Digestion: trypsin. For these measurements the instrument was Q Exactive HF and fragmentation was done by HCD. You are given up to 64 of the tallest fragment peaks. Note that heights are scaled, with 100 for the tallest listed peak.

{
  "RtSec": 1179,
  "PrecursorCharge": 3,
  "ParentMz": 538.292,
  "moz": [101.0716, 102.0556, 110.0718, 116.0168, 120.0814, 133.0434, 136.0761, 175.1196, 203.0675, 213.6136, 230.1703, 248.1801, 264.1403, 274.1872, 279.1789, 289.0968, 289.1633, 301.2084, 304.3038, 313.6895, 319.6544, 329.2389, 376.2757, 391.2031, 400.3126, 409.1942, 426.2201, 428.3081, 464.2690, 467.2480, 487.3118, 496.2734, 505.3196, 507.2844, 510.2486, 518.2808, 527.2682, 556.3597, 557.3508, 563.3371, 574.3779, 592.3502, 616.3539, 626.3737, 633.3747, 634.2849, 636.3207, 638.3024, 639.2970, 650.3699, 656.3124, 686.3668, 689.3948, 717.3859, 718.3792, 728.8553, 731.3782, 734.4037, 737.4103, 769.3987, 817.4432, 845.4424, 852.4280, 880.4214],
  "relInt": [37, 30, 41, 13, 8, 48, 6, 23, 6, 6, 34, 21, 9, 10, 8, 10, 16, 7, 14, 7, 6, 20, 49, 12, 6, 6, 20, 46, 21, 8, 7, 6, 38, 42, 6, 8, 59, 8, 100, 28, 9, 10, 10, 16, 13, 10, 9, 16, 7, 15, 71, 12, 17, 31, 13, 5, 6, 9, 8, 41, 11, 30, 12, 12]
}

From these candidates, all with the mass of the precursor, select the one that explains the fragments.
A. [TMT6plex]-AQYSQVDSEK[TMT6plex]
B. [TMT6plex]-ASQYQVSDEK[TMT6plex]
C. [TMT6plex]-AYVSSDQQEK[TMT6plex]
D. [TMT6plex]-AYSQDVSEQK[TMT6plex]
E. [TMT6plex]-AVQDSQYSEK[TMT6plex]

C
Count the b and y ions that match: 4 for A, 3 for B, 9 for C, 4 for D and 4 for E.

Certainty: 0.99
Annotation:
101.0716: immonium Q
102.0556: immonium E
136.0761: immonium Y
230.1703: cleaved tag
301.2084: b1
376.2757: y1
464.2690: b2
487.3118: y2-H2O
505.3196: y2
563.3371: b3
616.3539: y3-NH3
633.3747: y3
650.3699: b4
737.4103: b5
852.4280: b6